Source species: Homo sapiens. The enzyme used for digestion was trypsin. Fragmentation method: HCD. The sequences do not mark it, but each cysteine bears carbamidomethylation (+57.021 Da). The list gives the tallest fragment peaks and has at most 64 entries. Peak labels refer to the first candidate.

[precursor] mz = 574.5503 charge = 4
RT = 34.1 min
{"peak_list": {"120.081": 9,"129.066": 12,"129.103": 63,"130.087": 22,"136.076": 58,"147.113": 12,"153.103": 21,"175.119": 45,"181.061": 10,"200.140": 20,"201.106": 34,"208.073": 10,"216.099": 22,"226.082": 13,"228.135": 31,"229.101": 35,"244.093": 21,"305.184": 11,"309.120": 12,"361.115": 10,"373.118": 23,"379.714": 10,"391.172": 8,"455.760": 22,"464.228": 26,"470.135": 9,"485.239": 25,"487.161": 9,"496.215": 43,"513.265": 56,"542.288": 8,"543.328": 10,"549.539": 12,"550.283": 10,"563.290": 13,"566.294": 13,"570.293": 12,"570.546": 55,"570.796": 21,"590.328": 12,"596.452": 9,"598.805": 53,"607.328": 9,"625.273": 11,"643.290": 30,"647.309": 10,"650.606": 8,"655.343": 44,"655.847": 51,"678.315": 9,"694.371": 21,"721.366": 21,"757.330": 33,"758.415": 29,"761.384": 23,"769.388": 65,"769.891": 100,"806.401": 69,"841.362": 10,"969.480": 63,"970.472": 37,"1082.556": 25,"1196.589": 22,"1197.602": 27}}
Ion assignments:
  129.103 y1-H2O
  130.087 y1-NH3
  136.076 immonium Y
  147.113 y1
  216.099 b2
  228.135 b4-NH3++
  305.184 y3
  379.714 b7++
  485.239 y8++
  513.265 y13+++
  570.293 parent-NH3++++
  590.328 y5
  598.805 y10++
  607.328 b11++
  655.343 y11++
  655.847 y11++ isotope
  758.415 b7
  769.388 y13++
  769.891 y13++ isotope
  806.401 y7
  969.480 y8
  1082.556 y9
  1196.589 y10
  1197.602 y10 isotope
Leading candidate: TNKKTGQPMINLYTDRETGK
Confidence: 99%
Runners-up: none
Formula: C97H163N29O33S
Calculated monoisotopic mass: 2294.1689 Da
Mass error: +1.4 ppm
Intensity explained: 54%
Source protein: RNA-binding protein FUS (FUS, P35637)
Residues the ladder does not order: T1-N2, K3-Q7, P8-M9, T14-D15, R16-E17, T18-G19